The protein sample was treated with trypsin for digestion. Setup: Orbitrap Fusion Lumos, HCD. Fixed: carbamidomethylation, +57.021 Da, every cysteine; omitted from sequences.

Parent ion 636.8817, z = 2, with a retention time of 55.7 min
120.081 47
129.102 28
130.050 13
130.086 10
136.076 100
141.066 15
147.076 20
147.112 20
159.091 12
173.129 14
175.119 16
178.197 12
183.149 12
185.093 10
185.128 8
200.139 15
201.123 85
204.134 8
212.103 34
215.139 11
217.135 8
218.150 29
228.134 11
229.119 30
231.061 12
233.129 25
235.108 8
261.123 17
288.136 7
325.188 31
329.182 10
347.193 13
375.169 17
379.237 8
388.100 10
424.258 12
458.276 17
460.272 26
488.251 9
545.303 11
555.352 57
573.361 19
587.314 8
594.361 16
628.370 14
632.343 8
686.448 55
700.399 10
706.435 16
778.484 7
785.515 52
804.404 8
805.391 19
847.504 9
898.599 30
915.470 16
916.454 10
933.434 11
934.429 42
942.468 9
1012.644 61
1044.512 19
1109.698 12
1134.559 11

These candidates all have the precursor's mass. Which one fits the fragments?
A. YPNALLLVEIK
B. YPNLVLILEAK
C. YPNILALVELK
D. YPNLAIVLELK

B

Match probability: 99%
Identified fragments: 136.08 = Imm-Y | 201.12 = y2-NH3 | 1012.64 = y9 | 555.35 = y10++ | 686.45 = y6 | 785.52 = y7 | 212.10 = int. PN | 325.19 = int. PNL | 898.60 = y8 | 218.15 = y2 | 129.10 = y1-H2O | 460.27 = y4 | 233.13 = a2 | 147.11 = y1 | 573.36 = y5 | 261.12 = b2 | 375.17 = b3 | 200.14 = y2-H2O | 628.37 = p-NH3++ | 347.19 = y3 | 424.26 = int. PNLV | 1109.70 = y10 | 228.13 = int. NL | 130.09 = y1-NH3 | 329.18 = y3-H2O | 700.40 = b6 | 488.25 = b4 | 587.31 = b5